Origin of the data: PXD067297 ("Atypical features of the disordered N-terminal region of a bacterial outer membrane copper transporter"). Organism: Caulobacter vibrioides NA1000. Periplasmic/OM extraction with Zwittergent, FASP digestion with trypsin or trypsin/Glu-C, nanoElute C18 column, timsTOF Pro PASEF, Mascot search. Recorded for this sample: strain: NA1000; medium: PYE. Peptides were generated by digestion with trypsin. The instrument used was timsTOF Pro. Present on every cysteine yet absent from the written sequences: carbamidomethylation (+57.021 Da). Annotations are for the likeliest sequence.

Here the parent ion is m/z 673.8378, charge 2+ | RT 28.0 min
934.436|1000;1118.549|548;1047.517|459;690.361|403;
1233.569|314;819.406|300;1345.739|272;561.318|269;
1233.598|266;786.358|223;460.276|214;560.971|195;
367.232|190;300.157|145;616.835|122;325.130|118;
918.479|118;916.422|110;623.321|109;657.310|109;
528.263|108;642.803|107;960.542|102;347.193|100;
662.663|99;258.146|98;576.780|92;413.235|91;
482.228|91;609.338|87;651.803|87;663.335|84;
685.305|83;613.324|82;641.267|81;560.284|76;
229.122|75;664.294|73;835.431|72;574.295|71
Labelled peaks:
  229.122 b2+
  258.146 y2-H2O+
  300.157 b3+
  347.193 y3+
  413.235 b4+
  460.276 y4+
  528.263 b5+
  561.318 y5+
  657.310 b6+
  690.361 y6+
  786.358 b7+
  819.406 y7+
  916.422 y8-H2O+
  934.436 y8+
  1047.517 y9+
  1118.549 y10+
  1233.598 y11+
Best hit: IDALDEETLAEK - 0.99
PTMs: none
Monoisotopic mass: 1345.6613 Da
Error: -0.2 ppm
Bonds covered: 9 of 11
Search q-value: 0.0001
Organism: Caulobacter vibrioides
Measured neutral mass: 1345.661 Da